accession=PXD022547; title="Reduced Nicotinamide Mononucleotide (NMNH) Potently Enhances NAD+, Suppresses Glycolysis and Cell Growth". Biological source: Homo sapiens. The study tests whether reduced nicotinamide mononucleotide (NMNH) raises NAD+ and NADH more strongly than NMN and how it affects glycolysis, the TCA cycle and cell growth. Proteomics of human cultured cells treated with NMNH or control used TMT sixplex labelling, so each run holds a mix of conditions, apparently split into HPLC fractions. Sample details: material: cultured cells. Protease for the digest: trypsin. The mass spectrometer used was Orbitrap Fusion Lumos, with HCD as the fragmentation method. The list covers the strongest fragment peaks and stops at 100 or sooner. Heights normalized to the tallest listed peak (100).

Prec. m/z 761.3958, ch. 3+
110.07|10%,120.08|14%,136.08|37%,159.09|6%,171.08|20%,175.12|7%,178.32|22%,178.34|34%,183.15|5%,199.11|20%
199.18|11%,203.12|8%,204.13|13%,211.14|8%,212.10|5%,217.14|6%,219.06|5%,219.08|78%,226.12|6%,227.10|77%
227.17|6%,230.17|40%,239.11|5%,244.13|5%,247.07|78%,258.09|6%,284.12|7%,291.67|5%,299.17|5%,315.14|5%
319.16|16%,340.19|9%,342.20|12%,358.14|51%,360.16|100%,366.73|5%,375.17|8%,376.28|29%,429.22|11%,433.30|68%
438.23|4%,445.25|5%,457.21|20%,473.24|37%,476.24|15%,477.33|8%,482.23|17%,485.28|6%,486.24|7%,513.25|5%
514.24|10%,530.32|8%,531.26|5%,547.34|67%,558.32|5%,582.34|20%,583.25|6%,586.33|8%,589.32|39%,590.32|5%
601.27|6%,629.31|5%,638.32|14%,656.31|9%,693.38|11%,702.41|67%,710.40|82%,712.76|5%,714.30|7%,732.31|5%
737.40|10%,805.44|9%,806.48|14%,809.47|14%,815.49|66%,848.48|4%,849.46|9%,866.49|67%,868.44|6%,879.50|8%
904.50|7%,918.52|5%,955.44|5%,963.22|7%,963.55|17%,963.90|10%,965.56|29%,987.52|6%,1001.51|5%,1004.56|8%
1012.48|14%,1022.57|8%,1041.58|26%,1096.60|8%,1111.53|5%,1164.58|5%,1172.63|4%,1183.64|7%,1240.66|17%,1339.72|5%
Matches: {"DMIILPEMVGSMVGVYNGK(tmt)": "99%"}
Modifications: a TMT 6/10/11-plex tag on K19
Formula: C98[13C]4H169N22[15N]O29S3
Backbone bonds with an ion: 15 of 18
Protein's organism: Homo sapiens
Precursor neutral mass: 2281.166 Da
Order taken from the database: D1-M2, P6-M8
Identified fragments: y1 +K(tmt) at 376.28, y2 +G at 433.30, y3 +N at 547.34, y4 +Y at 710.40, y5 +V at 809.47, y6 +G at 866.49, y7 +V at 965.56, y8 +M at 1096.60, y9 +S at 1183.64, y10 +G at 1240.66, y11 +V at 1339.72, b2 +DM at 247.07, b3 +I at 360.16, b4 +I at 473.24, b5 +L at 586.33, y3-NH3 at 530.32, y4-NH3 at 693.38, y6-NH3 at 849.46, a2 at 219.08, a4 at 445.25, internal LP-CO at 183.15, internal PE-CO at 199.11, internal II-CO at 199.18, internal LP at 211.14, internal VGS-H2O at 226.12, internal PE at 227.10, internal II at 227.17, internal VGS at 244.13, internal LPE at 340.19, internal PEM at 358.14, internal MVGS at 375.17, internal PEMV at 457.21, internal PEMVG at 514.24, internal PEMVGS at 601.27, immonium Y at 136.08, whole tag at 230.17